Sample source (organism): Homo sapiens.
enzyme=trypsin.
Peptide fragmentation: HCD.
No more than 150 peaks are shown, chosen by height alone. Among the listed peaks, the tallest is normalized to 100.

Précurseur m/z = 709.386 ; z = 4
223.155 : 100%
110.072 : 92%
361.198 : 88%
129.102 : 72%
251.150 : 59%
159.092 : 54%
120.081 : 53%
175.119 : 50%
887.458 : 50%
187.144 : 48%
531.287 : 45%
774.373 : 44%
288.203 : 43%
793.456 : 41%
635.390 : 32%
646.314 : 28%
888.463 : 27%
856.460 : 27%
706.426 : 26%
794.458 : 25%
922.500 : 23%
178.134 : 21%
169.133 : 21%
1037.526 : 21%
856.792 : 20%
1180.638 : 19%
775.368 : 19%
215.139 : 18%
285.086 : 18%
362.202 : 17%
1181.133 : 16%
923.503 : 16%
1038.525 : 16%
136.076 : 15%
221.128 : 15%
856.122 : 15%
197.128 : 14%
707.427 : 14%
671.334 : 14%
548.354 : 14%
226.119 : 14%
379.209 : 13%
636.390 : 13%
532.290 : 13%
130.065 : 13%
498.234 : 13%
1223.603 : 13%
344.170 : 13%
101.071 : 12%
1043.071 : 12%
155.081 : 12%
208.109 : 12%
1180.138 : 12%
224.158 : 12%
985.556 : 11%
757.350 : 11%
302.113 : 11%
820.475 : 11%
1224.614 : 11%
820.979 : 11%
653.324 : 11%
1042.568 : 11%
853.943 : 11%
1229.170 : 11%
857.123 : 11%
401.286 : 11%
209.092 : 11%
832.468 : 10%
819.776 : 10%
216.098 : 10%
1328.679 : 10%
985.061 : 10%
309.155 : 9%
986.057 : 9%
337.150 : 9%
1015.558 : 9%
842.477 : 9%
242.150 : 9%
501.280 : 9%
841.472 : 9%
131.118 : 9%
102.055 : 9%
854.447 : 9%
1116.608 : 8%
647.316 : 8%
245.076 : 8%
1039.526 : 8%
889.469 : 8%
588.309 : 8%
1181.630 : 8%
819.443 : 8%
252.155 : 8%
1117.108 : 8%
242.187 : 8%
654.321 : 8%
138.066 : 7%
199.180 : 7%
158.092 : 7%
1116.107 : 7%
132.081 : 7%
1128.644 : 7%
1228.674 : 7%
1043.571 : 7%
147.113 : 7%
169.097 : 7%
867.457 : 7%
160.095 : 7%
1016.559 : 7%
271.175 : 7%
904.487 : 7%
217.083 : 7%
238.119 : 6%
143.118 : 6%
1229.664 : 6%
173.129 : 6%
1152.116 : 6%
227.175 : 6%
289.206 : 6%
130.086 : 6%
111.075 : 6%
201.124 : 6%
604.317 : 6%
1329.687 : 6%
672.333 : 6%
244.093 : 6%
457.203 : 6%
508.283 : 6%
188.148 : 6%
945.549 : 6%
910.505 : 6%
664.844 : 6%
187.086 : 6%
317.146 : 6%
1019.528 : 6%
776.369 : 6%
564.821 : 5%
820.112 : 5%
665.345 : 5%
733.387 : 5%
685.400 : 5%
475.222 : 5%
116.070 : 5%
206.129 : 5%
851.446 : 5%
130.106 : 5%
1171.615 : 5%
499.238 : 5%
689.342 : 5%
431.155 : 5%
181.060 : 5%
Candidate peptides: {"HIQPGAFDTLDRLLELKLQDNELR": "confident, 99%"}
Molecular formula: C125H204N36O39; Calculated mass: 2833.5086 Da; Matched intensity: 56%; Observed mass: 2833.515 Da; Order taken from the database: H1-I2, G5-A6, T9-D11, R12-E15, N21-E22
Ions assigned: 101.07 [immonium Q] | 102.06 [immonium E] | 110.07 [immonium H] | 111.08 [immonium H M+1] | 120.08 [immonium F] | 155.08 [int. PG] | 158.09 [y(1)-NH3] | 175.12 [y(1)] | 187.14 [int. TL-CO] | 188.15 [int. TL-CO M+1] | 197.13 [int. TL-H2O] | 199.18 [int. LL-CO] | 215.14 [int. TL] | 216.10 [int. QD-CO] | 217.08 [int. DT] | 223.16 [a(2)] | 224.16 [a(2) M+1] | 226.12 [int. QP] | 227.18 [int. LL] | 242.15 [int. IQ] | 242.19 [int. LK] | 244.09 [int. QD] | 251.15 [b(2)] | 252.16 [b(2) M+1] | 271.18 [y(2)-NH3] | 288.20 [y(2)] | 289.21 [y(2) M+1] | 361.20 [b(3)-H2O] | 362.20 [b(3)-H2O M+1] | 379.21 [b(3)] | 475.22 [b(9)-H2O++] | 508.28 [y(8)++] | 531.29 [y(4)] | 532.29 [y(4) M+1] | 564.82 [y(9)++] | 604.32 [b(6)] | 646.31 [y(5)] | 647.32 [y(5) M+1] | 733.39 [b(7)-H2O] | 757.35 [y(6)-NH3] | 774.37 [y(6)] | 819.44 [y(21)+++] | 819.78 [y(21)+++ M+1] | 820.11 [y(21)+++ M+2] | 820.48 [y(13)++] | 820.98 [y(13)++ M+1] | 853.94 [b(15)++] | 854.45 [b(15)++ M+1] | 887.46 [y(7)] | 888.46 [y(7) M+1] | 889.47 [y(7) M+2] | 985.06 [y(16)++] | 985.56 [y(16)++ M+1] | 986.06 [y(16)++ M+2] | 1015.56 [y(8)] | 1016.56 [y(8) M+1] | 1042.57 [y(17)++] | 1043.07 [y(17)++ M+1] | 1043.57 [y(17)++ M+2] | 1116.11 [y(18)++] | 1116.61 [y(18)++ M+1] | 1117.11 [y(18)++ M+2] | 1128.64 [y(9)] | 1171.62 [y(20)-NH3++] | 1180.14 [y(20)++] | 1180.64 [y(20)++ M+1] | 1181.13 [y(20)++ M+2] | 1181.63 [y(20)++ M+3] | 1228.67 [y(21)++] | 1229.17 [y(21)++ M+1] | 1229.66 [y(21)++ M+2]